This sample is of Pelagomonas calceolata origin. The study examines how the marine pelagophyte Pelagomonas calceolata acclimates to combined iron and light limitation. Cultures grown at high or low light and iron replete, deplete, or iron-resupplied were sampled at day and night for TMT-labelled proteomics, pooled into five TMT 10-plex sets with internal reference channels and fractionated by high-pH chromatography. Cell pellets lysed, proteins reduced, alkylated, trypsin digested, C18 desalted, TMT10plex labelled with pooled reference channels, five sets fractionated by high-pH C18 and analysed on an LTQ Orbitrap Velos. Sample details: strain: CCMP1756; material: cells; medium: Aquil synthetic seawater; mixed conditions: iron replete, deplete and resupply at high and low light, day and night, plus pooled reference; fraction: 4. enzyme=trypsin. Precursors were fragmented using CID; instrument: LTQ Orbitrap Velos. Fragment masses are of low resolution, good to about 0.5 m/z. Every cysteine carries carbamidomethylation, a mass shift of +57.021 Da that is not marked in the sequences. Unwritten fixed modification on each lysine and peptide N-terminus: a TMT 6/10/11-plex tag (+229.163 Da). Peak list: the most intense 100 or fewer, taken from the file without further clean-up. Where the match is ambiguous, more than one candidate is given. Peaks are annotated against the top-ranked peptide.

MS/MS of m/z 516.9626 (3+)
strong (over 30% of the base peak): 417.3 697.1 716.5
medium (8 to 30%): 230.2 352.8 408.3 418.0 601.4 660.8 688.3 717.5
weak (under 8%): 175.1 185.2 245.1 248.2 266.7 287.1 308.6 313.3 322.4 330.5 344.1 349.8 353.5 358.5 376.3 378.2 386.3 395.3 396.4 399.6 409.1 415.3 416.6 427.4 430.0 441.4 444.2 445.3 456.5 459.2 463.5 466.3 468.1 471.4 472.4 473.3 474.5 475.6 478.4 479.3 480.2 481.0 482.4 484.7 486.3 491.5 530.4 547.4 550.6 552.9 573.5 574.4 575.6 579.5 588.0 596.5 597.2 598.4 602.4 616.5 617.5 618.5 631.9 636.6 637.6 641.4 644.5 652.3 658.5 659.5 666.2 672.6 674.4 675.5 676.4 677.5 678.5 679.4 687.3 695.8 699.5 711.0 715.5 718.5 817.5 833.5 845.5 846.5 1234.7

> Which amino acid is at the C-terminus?
Arginine, symbol R.

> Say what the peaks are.
175.1 y1
352.8 y4^2
596.5 y9^2
631.9 y10^2
287.1 b1
445.3 b3
601.4 b5
716.5 b6
845.5 b7
688.3 b10^2
616.5 y3-NH3
408.3 y5-H2O^2
417.3 a3 or y5^2
602.4 b5 M+1
617.5 y3-NH3 M+1
717.5 b6 M+1
846.5 b7 M+1

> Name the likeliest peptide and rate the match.
GASGVDEATKR
Posterior probability: 0.99

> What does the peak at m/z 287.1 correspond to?
Peak m/z 287.1 -> b1: the first residue (G), charge 1+.